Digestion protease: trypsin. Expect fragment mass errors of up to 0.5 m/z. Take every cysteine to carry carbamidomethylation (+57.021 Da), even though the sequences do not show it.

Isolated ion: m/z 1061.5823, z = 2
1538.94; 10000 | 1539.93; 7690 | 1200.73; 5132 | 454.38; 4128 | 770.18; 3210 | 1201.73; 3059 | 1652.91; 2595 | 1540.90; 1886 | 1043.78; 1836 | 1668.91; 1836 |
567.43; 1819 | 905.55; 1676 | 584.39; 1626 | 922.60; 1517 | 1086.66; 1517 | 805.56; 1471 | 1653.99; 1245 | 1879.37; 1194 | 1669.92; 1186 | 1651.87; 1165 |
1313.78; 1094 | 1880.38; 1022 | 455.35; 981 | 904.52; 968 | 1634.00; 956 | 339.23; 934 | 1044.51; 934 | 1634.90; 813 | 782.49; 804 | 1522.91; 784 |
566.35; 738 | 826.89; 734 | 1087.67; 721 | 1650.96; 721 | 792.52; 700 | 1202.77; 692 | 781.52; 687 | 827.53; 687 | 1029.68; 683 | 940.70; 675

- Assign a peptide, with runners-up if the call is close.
  * ELNLNPQINGTM[Oxidation]LTIPIPK (high)

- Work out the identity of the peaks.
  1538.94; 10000 [y14] | 1539.93; 7690 [y14 isotope] | 1200.73; 5132 [y11] | 454.38; 4128 [y4] | 770.18; 3210 [y14++] | 1201.73; 3059 [y11 isotope] | 1652.91; 2595 [y15] | 1540.90; 1886 [none] | 1043.78; 1836 [none] | 1668.91; 1836 [b15] |
567.43; 1819 [y5] | 905.55; 1676 [b8-NH3] | 584.39; 1626 [b5] | 922.60; 1517 [b8] | 1086.66; 1517 [y10] | 805.56; 1471 [none] | 1653.99; 1245 [y15 isotope] | 1879.37; 1194 [none] | 1669.92; 1186 [b15 isotope] | 1651.87; 1165 [b15-NH3] |
1313.78; 1094 [y12] | 1880.38; 1022 [none] | 455.35; 981 [y4 isotope] | 904.52; 968 [b8-H2O] | 1634.00; 956 [none] | 339.23; 934 [b3-H2O] | 1044.51; 934 [none] | 1634.90; 813 [none] | 782.49; 804 [none] | 1522.91; 784 [none] |
566.35; 738 [b5-H2O] | 826.89; 734 [y15++] | 1087.67; 721 [y10 isotope] | 1650.96; 721 [b15-H2O] | 792.52; 700 [b7-NH3] | 1202.77; 692 [none] | 781.52; 687 [none] | 827.53; 687 [none] | 1029.68; 683 [y9] | 940.70; 675 [y17++]